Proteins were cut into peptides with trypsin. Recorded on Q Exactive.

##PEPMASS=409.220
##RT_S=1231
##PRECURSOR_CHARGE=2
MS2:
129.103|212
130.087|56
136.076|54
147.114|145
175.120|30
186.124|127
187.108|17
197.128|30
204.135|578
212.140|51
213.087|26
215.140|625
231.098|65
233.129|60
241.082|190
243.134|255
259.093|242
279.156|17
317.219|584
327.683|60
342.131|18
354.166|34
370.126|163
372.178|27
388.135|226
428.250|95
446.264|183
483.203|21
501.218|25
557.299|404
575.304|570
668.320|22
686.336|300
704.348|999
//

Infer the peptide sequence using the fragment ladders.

The precursor, m/z 409.220 with charge state 2+, has neutral mass 816.425 Da.

Take water plus a proton (19.018) as the start and read the y series from the C-terminus:
y1 147.114: +128.096 = K
y2 204.135: +57.021 = G
y3 317.219: +113.084 = L/I
y4 446.264: +129.045 = E
y5 575.304: +129.040 = E
y6 704.348: +129.044 = E
The last y ion falls 113.08 short of MH+, which corresponds to L/I

b series, N-terminal residue first, counted from a proton (1.007):
b2 243.134: +242.127 = maybe E + L/I, or K + N; order not shown
b3 372.178: +129.044 = E
b4 501.218: +129.040 = E
From the final b ion to the full peptide (MH+, water subtracted): 298.20 = an open gap

So the match is IEEELGK, and its mass works out to 816.423 Da. These steps cannot tell L from I.

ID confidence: firm, 99%
Annotated peaks: {"147.114": "y_1", "204.135": "y_2", "317.219": "y_3", "446.264": "y_4", "575.304": "y_5", "704.348": "y_6", "243.134": "b_2", "372.178": "b_3", "501.218": "b_4", "129.103": "y_1-18", "130.087": "y_1-17", "186.124": "y_2-18", "187.108": "y_2-17", "428.250": "y_4-18", "557.299": "y_5-18", "686.336": "y_6-18", "354.166": "b_3-18", "215.140": "a_2", "231.098": "internal-EE-28", "241.082": "internal-EE-18", "259.093": "internal-EE", "370.126": "internal-EEE-18", "388.135": "internal-EEE"}